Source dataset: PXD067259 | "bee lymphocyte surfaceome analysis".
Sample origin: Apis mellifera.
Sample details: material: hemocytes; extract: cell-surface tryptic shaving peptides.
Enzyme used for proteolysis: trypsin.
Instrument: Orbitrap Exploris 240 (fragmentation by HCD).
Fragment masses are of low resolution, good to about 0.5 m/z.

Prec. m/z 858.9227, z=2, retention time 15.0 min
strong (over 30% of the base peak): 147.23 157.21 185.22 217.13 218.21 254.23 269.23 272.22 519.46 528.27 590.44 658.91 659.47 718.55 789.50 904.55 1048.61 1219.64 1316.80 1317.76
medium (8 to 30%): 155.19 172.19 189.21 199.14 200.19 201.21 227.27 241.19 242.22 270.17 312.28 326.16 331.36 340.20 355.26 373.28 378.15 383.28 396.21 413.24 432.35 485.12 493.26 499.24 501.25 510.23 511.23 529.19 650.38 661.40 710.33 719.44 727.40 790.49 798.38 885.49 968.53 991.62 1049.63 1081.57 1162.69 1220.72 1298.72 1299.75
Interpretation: ALSEPGNGSDAGAASTIAK
Probability: 0.99
Competing matches: none
Modifications: none
Formula: C70H117N21O29
Precursor error: -1.0 ppm
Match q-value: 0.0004
Protein: Short-chain specific acyl-CoA dehydrogenase, mitochondrial (LOC411697, A0A7M7RA61)
Order not shown by the fragments: A1-L2
Peak identities:
y1	147.23
a2	157.21
b2	185.22
y2	218.21
b3-H2O	254.23
b3	272.22
y3	331.36
a4	373.28
b4-H2O	383.28
y4	432.35
y5	519.46
y6	590.44
y15 2+	658.91
y7	661.40
y8	718.55
y8 isotope	719.44
y9	789.50
y9 isotope	790.49
y10	904.55
y11	991.62
y12	1048.61
y12 isotope	1049.63
y13	1162.69
y14	1219.64
y14 isotope	1220.72
y15-H2O	1298.72
y15-NH3	1299.75
y15	1316.80
y15 isotope	1317.76